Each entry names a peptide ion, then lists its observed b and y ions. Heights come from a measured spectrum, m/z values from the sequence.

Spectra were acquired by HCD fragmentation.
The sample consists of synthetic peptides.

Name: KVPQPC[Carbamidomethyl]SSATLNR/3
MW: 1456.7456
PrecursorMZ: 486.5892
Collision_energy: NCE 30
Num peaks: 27
175.119 13 y1
227.145 5 b4++
228.171 25 b2
252.150 8 y4++
275.671 6 b5++
287.669 1 y5++
289.162 23 y2
325.223 4 b3
331.185 1 y6++
355.686 4 b6++
399.202 5 b7++
402.246 38 y3
442.718 2 b8++
453.282 73 b4
454.716 2 y8++
503.243 27 y9++
550.335 11 b5
574.331 74 y5
615.798 6 y11++
661.363 64 y6
710.365 5 b6
748.395 100 y7
797.397 7 b7
884.429 6 b8
908.425 20 y8
955.467 5 b9
1005.478 36 y9

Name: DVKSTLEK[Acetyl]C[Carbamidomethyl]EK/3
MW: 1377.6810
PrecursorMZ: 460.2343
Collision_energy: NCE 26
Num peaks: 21
147.113 12 y1
215.103 11 b2
266.142 2 b5++
276.155 7 y2
303.649 13 y4++
343.198 4 b3
368.171 4 y5++
387.206 1 b7++
424.713 7 y6++
436.186 42 y3
531.277 58 b5
552.274 1 b9++
582.800 50 y9++
606.292 90 y4
632.334 1 y10++
644.361 26 b6
735.334 100 y5
773.404 5 b7
848.418 5 y6
949.466 4 y7
1036.498 6 y8

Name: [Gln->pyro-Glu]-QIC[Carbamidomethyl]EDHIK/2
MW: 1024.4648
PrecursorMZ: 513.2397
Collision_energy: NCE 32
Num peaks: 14
147.113 73 y1
225.123 21 b2
256.645 1 y4++
260.197 49 y2
321.166 1 y5++
385.154 61 b3
397.256 53 y3
401.182 91 y6++
457.724 3 y7++
512.283 100 y4
641.325 72 y5
766.282 48 b6
801.356 59 y6
879.367 11 b7